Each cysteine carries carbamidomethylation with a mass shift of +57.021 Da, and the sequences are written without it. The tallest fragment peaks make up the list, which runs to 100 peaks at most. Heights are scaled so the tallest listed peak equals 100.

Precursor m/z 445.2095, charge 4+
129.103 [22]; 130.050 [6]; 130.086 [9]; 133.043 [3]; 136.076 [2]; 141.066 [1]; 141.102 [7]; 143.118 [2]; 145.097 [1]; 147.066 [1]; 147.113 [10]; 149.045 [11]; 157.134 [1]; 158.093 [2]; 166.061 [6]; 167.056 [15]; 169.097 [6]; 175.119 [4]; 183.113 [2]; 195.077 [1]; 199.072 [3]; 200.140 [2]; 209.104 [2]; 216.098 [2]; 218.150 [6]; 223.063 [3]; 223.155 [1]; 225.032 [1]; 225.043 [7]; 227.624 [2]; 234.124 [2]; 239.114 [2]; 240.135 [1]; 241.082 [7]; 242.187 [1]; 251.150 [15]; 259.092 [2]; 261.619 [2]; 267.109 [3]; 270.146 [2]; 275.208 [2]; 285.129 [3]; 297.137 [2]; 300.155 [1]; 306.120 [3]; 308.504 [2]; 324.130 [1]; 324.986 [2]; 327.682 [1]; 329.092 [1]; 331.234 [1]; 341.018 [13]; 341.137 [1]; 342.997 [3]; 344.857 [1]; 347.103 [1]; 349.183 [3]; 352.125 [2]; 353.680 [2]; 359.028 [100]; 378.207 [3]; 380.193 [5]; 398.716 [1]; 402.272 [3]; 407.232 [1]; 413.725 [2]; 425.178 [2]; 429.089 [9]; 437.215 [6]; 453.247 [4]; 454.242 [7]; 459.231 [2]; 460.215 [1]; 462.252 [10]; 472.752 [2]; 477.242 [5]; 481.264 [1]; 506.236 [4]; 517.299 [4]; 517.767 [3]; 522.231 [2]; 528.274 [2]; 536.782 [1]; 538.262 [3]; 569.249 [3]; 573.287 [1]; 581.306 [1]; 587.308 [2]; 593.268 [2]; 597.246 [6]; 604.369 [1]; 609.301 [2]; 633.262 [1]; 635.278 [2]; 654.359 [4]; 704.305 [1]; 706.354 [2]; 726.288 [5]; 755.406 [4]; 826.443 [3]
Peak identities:
129.103  y1-H2O
130.086  y1-NH3
133.043  immonium C(cam)
147.113  y1
200.140  y2-H2O
218.150  y2
223.155  a2
251.150  b2
270.146  int(PAT)
300.155  int(N[+0.9840]AL)
306.120  int(HEG-H2O)
308.504  y9³⁺
324.130  int(HEG)
327.682  y6²⁺
329.092  int(EGC-H2O)
331.234  y3
347.103  int(EGC)
378.207  y7²⁺
380.193  b3
402.272  y4
413.725  y8²⁺
425.178  int(ATHN[+0.9840])
437.215  b4
453.247  y9-H2O²⁺
462.252  y9²⁺
517.299  y5
517.767  y10-H2O²⁺
522.231  int(PATHN[+0.9840])
569.249  a5
593.268  int(PATHN[+0.9840]A)
597.246  b5
654.359  y6
726.288  b6
755.406  y7
826.443  y8
Suggested sequence: IHEGCEEPATHN[+0.9840]ALAK [very high, 99%]
PTMs: deamidation on N12 | Formula: C74H116N22O27S | Monoisotopic mass: 1776.8101 Da | Error: -0.7 ppm | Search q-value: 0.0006 | Species: Homo sapiens

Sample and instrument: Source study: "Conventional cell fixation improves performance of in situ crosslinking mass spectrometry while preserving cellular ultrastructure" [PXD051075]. Organisms in this study: Escherichia coli and Homo sapiens. Sample details: strain: A549; material: cells; treatment: 4% formaldehyde fixation + 0.1% Triton X-100 permeabilization; dose: 1 mM labeling reagent; time: 30 min labeling; medium: Ham's F-12K with 10% FBS. Proteins were proteolysed with trypsin. The instrument was Orbitrap Eclipse, and the fragmentation method was HCD.